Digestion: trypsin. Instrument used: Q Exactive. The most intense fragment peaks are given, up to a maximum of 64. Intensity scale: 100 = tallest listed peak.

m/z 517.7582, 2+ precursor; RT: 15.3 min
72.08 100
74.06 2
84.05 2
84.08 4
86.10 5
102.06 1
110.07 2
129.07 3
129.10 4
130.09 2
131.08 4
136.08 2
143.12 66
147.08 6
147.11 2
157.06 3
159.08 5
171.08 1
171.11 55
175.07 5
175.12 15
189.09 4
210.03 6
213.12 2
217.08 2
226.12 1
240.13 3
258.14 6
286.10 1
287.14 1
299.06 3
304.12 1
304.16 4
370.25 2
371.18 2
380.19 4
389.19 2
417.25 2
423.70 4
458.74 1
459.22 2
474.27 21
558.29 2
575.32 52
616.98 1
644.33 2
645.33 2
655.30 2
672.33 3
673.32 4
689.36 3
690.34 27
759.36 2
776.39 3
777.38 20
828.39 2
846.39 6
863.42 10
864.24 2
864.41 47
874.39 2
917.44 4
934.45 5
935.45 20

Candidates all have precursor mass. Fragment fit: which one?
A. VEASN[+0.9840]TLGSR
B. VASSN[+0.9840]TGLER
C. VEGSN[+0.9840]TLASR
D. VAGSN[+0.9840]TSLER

VASSN[+0.9840]TGLER, candidate B.

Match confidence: firm
Ions assigned:
  72.08 Imm-V
  74.06 Imm-T
  84.05 Imm-E-H2O
  86.10 Imm-L/I
  102.06 Imm-E
  131.08 internal AS-CO
  143.12 a2+
  147.08 internal SS-CO
  157.06 internal SS-H2O
  159.08 internal AS
  171.11 b2+
  175.07 internal SS
  175.12 y1+
  189.09 internal N[+0.9840]T-CO
  217.08 internal N[+0.9840]T
  240.13 b3-H2O+
  258.14 b3+
  286.10 internal SN[+0.9840]T-H2O
  287.14 y2-NH3+
  304.12 internal SN[+0.9840]T
  304.16 y2+
  380.19 y7-H2O++
  389.19 y7++
  417.25 y3+
  423.70 y8-H2O++
  459.22 y9-H2O++
  474.27 y4+
  558.29 y5-NH3+
  575.32 y5+
  672.33 y6-H2O+
  673.32 y6-NH3+
  690.34 y6+
  759.36 y7-H2O+
  777.38 y7+
  846.39 y8-H2O+
  864.41 y8+
  917.44 y9-H2O+
  935.45 y9+